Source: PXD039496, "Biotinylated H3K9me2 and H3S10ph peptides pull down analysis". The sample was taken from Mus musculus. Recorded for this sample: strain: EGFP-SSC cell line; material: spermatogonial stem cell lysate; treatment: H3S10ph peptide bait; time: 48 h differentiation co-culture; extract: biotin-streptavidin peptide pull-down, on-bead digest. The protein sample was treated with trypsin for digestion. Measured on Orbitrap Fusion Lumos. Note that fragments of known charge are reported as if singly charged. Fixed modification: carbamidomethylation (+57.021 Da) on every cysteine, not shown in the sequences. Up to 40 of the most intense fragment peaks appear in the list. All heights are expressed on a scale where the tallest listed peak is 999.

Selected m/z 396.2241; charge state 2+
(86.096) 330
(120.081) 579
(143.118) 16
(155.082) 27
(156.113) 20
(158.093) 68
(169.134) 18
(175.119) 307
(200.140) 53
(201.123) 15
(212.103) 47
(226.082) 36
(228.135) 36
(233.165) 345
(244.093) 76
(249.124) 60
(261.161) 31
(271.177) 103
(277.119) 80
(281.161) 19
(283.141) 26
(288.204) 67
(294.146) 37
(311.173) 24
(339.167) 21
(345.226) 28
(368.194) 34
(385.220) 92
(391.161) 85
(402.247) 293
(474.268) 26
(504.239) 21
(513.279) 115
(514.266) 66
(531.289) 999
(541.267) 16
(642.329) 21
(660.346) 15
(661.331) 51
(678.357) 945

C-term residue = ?
R, arginine.

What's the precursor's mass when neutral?
790.434 Da, the result of (m/z minus 1.00728) times 2.

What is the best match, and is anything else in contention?
  IFGEVAR | 85%
  anything else | 15%

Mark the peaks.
[(86.096, "Imm-L/I"), (120.081, "Imm-F"), (158.093, "y1-NH3"), (175.119, "y1"), (233.165, "a2"), (261.161, "b2"), (345.226, "y3"), (474.268, "y4"), (513.279, "y5-H2O"), (514.266, "y5-NH3"), (531.289, "y5"), (660.346, "y6-H2O"), (661.331, "y6-NH3"), (678.357, "y6")]

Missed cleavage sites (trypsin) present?
No missed sites.

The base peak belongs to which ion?
The signal at m/z 531.289 is annotated y5: the last 5 residues (GEVAR), charge 1+.

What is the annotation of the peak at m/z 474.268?
The m/z 474.268 peak is y4, meaning the last 4 residues (EVAR), charge 1+.